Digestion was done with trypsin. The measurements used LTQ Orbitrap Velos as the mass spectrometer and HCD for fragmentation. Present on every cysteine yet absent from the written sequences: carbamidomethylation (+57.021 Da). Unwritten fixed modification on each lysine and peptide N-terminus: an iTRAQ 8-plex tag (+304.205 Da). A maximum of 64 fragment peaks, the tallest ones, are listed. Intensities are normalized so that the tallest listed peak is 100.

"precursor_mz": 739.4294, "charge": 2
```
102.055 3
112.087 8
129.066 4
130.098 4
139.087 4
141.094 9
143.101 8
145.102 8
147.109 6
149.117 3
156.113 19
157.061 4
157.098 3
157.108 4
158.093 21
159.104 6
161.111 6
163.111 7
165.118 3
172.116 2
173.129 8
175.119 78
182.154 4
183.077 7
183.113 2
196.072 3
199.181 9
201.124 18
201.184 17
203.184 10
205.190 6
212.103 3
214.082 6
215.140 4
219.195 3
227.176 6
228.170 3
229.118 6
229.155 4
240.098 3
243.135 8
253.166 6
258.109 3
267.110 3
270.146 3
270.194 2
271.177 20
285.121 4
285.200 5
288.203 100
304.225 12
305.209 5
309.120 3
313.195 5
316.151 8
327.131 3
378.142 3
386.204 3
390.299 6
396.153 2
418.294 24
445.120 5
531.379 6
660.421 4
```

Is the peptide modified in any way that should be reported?
None to report.

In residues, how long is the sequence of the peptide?
A total of 11 residues.

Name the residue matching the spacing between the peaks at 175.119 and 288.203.
Here the gap is 113.084, a match for leucine or isoleucine (L/I) with its residue mass of 113.084.

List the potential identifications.
LLEAGSSLDLR (firm)

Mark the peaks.
y1 +R = 175.119, y2 +L = 288.203, b1 +L = 418.294, b2 +L = 531.379, b3 +E = 660.421, y1-18 = 157.108, y1-17 = 158.093, y2-18 = 270.194, y2-17 = 271.177, y3-17 = 386.204, a1 = 390.299, int(AG) = 129.066, int(SL-28) = 173.129, int(SL-18) = 183.113, int(SL) = 201.124, int(LE-28) = 215.140, int(LD) = 229.118, int(EAG-18) = 240.098, int(LE) = 243.135, int(EAG) = 258.109, int(SLD) = 316.151, immonium E = 102.055, immonium R-17 = 112.087, cleaved tag = 305.209

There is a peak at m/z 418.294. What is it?
That's b1 at m/z 418.294, in other words the first residue (L), charge 1+.

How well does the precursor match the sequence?
Expected m/z 739.4300; deviation -0.8 ppm.

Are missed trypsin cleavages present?
None.